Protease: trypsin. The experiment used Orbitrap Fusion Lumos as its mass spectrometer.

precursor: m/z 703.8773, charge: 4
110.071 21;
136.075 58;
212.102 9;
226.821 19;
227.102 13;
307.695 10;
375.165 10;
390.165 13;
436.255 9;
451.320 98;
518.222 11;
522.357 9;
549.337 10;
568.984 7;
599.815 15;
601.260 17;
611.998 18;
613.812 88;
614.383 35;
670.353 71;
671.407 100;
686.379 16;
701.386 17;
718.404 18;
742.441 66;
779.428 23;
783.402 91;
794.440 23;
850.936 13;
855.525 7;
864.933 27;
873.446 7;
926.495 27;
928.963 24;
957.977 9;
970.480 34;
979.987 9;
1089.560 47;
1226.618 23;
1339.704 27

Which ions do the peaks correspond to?
671.407 y3; 451.320 y1; 783.402 b10^2+; 613.812 b7^2+; 670.353 b8^2+; 742.441 y4; 136.075 Y immonium; 1089.560 b6; 614.383 y2; 970.480 b13-18^2+; 1339.704 b8; 864.933 b11^2+; 926.495 b5; 928.963 b12^2+; 779.428 b4; 1226.618 b7; 110.071 H immonium; 390.165 int PEY; 227.102 int PE; 518.222 int PEYQ; 307.695 y2^2+; 549.337 b2; 436.255 b1; 855.525 y5

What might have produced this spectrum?
(+304.21)-MLTEFYHLPEYQTLAGYK(+304.21) (secure, 99%)

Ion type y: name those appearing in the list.
y1, y2, y3, y4 and y5.

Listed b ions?
b1, b2, b4, b5, b6, b7, b8, b10, b11 and b12.

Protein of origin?
NADH-quinone oxidoreductase subunit F (nuoF, Q6MIR7), residues 6 to 23.